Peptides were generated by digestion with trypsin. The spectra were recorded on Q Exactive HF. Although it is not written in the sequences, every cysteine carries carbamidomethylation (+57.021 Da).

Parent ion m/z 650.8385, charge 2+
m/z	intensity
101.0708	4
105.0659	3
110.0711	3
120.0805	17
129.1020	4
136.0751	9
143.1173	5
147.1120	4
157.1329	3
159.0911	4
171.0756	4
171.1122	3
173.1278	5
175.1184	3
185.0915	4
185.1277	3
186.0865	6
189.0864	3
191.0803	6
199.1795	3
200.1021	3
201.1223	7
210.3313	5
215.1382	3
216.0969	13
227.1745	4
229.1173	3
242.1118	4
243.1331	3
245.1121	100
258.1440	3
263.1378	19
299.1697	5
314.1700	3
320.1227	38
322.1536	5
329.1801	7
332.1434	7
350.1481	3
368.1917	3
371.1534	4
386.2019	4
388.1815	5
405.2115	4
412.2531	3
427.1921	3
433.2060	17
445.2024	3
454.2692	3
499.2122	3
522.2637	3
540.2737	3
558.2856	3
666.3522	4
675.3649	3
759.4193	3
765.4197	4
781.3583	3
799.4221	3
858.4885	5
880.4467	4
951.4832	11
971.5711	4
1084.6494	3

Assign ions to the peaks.
245.1121 -> y2 +PE, 332.1434 -> y3 +S, 189.0864 -> b2 +ST, 388.1815 -> b4 +AQ, 445.2024 -> b5 +G, 558.2856 -> b6 +L, 799.4221 -> b9 +IGA, 171.0756 -> b2-H2O, 242.1118 -> b3-H2O, 371.1534 -> b4-NH3, 427.1921 -> b5-H2O, 540.2737 -> b6-H2O, 258.1440 -> internal LGS, 299.1697 -> internal QGL, 329.1801 -> internal ALGS, 412.2531 -> internal QGLI, 101.0708 -> immonium Q

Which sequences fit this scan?
STAQGLIGALGSPE (0.99)